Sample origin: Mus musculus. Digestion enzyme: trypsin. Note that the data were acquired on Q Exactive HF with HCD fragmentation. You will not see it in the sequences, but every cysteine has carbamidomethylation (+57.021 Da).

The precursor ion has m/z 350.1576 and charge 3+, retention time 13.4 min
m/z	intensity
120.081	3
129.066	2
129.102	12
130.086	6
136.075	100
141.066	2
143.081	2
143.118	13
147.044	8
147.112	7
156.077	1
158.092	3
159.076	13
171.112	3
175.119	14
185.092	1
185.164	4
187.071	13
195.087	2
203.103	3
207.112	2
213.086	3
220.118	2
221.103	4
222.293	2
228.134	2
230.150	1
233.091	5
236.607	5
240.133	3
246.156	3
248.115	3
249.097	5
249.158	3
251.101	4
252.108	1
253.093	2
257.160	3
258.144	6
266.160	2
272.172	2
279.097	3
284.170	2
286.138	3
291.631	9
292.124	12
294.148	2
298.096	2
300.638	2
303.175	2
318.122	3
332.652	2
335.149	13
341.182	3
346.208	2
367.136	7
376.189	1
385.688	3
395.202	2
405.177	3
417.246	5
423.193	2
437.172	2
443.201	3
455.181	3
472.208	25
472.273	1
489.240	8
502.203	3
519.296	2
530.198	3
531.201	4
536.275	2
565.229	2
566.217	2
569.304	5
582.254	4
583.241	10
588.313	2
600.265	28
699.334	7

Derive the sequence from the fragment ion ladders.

The neutral mass of the precursor (m/z 350.1576, 3+) is 1047.451 Da.

y series, read from the C-terminus, starting from water plus a proton (19.018):
y1 175.119: +156.101 = R
y2 335.149: +160.030 = C(+57.02)
y3 472.208: +137.059 = H
y4 600.265: +128.057 = Q
y5 699.334: +99.069 = V
Last y ion to MH+: 349.12 = a gap consistent with W + Y

Together the steps give (349.12 Da)VQHCR, with each open stretch written as its mass.

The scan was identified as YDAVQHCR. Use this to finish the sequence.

The gap of 349.12 is YDA, calculated 349.127.
Calculated mass 1047.456 Da; observed 1047.451 Da.

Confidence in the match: 99%
Ion assignments:
* 175.119 = y1+
* 335.149 = y2+
* 472.208 = y3+
* 236.607 = y3++
* 600.265 = y4+
* 300.638 = y4++
* 699.334 = y5+
* 385.688 = y6++
* 443.201 = y7++
* 279.097 = b2+
* 158.092 = y1-NH3+
* 318.122 = y2-NH3+
* 455.181 = y3-NH3+
* 582.254 = y4-H2O+
* 583.241 = y4-NH3+
* 292.124 = y4-NH3++
* 251.101 = a2+
* 143.118 = AV-CO internal
* 159.076 = DA-CO internal
* 171.112 = AV internal
* 187.071 = DA internal
* 228.134 = VQ internal
* 286.138 = DAV internal
* 298.096 = HC internal
* 136.075 = Imm-Y